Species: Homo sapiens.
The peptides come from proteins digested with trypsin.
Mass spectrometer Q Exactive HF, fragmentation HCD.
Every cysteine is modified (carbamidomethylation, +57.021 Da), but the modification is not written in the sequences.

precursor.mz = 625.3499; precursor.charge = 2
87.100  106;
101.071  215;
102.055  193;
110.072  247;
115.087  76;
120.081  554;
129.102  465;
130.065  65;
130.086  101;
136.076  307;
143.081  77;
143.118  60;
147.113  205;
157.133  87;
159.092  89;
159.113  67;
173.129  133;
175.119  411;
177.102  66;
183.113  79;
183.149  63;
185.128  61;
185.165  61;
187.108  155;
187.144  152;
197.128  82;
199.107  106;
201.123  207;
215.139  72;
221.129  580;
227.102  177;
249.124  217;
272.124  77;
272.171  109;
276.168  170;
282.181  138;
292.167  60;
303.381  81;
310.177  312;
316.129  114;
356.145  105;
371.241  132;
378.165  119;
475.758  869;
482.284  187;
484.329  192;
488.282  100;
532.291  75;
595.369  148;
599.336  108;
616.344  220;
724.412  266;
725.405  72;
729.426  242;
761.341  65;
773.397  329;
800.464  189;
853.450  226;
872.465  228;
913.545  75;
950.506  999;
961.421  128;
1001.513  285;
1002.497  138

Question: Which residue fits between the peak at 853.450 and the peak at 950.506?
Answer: Spacing 97.056 -> proline (P), residue mass 97.053.

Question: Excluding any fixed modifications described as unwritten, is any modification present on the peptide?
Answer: No reportable modification.

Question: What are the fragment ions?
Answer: 102.055: immonium E | 110.072: immonium H | 159.113: a2 | 175.119: y1 | 187.108: b2 | 282.181: b3-H2O | 356.145: int PEE | 475.758: y8(2+) | 482.284: y4 | 532.291: y9(2+) | 595.369: y5 | 616.344: prec-H2O(2+) | 724.412: y6 | 853.450: y7 | 950.506: y8

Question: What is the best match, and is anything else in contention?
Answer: VSLPEEIGHLR (firm)